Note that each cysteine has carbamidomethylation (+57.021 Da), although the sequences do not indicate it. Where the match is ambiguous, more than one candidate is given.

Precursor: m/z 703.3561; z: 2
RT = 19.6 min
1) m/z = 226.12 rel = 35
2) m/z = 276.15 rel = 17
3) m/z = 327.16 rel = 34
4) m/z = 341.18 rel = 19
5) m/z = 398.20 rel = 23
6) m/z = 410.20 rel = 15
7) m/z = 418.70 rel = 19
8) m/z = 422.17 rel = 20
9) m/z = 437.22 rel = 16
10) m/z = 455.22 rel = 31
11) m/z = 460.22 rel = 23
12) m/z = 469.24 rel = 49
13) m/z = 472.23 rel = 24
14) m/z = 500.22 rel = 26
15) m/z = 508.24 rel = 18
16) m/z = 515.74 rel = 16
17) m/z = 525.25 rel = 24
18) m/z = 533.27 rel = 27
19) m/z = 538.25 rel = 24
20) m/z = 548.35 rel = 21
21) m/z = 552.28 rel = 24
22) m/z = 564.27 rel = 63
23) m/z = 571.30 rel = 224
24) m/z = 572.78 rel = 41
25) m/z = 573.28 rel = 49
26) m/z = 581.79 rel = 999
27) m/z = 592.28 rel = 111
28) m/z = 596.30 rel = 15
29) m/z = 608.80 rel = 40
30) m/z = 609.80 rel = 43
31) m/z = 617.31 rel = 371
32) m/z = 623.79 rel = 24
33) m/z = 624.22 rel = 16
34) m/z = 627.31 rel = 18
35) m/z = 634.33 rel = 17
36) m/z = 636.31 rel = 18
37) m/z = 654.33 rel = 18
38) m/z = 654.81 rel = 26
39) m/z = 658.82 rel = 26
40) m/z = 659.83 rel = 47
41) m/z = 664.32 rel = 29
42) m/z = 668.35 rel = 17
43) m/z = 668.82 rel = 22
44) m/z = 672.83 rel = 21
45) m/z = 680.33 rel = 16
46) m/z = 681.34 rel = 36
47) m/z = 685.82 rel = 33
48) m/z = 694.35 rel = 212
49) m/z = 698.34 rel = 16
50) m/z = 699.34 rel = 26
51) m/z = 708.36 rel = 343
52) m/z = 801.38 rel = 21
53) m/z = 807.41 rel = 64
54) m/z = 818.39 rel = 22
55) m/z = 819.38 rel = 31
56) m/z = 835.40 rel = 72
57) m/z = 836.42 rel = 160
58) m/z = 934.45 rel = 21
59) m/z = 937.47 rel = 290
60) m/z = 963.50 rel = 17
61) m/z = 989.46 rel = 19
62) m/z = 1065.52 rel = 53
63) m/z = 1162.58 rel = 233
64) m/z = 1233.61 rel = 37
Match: ATAPQTQHVS[Dehydrated]PMR (fairly confident)
Modifications: dehydration on S10
Calculated monoisotopic mass: 1404.6932 Da
Precursor error: +3.1 ppm
Intensity explained: 81%
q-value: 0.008
Source protein: Elongation factor 1-delta (EEF1D, P29692)
Measured neutral mass: 1404.698 Da
Residues whose order the peaks leave open: A1-T2, S10-R13
Assignments:
- 581.79: y10++
- 617.31: y11++
- 708.36: y6+
- 937.47: y8+
- 1162.58: y10+
- 571.30: y5+
- 694.35: p-H2O++
- 836.42: y7+
- 592.28: internal PQTQH
- 835.40: b8+
- 807.41: a8+
- 1065.52: y9+
- 469.24: b5+
- 573.28: y10-NH3++
- 572.78: y10-H2O++
- 608.80: y11-NH3++
- 1233.61: y11+
- 226.12: b3-H2O+
- 327.16: internal PQT
- 455.22: internal PQTQ
- 819.38: y7-NH3+
- 533.27: y9++
- 472.23: y4+
- 552.28: b6-H2O+
- 398.20: internal TAPQ
- 341.18: b4+
- 698.34: b7+
- 680.33: b7-H2O+
- 410.20: y7-NH3++

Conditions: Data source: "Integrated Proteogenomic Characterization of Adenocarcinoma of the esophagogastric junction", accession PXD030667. Taxonomy: Homo sapiens. Tissue ground in liquid nitrogen, Triton X-100 lysis, TCA precipitation, trypsin digestion; IMAC phosphopeptide enrichment for phosphoproteome; nanoElute nanoLC on 25 cm C18 column, timsTOF Pro in PASEF mode. Proteolysis was carried out with trypsin.